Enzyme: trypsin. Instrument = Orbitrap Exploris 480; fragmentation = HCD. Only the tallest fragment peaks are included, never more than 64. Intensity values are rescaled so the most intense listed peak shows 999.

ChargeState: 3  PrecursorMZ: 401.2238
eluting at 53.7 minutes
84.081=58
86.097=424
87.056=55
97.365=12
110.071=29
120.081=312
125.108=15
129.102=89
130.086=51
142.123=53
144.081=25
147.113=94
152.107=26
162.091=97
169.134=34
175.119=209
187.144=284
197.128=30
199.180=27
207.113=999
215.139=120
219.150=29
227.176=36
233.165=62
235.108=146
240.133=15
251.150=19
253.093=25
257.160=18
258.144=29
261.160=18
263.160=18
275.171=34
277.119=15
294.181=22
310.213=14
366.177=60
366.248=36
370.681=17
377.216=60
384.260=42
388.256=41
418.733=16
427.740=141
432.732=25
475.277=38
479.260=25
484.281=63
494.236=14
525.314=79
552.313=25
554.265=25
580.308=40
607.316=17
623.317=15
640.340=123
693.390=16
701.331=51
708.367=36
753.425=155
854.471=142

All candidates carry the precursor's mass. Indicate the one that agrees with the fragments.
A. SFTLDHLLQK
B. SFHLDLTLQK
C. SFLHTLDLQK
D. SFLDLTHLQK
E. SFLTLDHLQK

E fits best. b and y ions matched: 8 for A, 5 for B, 7 for C, 9 for D and 12 for E.

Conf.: 99%
Peak annotations: 84.08 -> K-NH3 immonium, 86.10 -> L/I immonium, 110.07 -> H immonium, 120.08 -> F immonium, 129.10 -> y1-H2O, 130.09 -> y1-NH3, 147.11 -> y1, 187.14 -> internal-LT-CO, 197.13 -> internal-LT-H2O, 207.11 -> a2, 215.14 -> internal-LT, 233.17 -> internal-FL-CO, 235.11 -> b2, 251.15 -> internal-HL, 253.09 -> internal-DH, 257.16 -> y2-H2O, 258.14 -> y2-NH3, 261.16 -> internal-FL, 263.16 -> y4++, 275.17 -> y2, 366.18 -> internal-LDH, 377.22 -> y6++, 388.26 -> y3, 418.73 -> y7-H2O++, 427.74 -> y7++, 475.28 -> y8-H2O++, 479.26 -> internal-LDHL, 484.28 -> y8++, 494.24 -> internal-DHLQ, 525.31 -> y4, 623.32 -> y5-NH3, 640.34 -> y5, 753.43 -> y6, 854.47 -> y7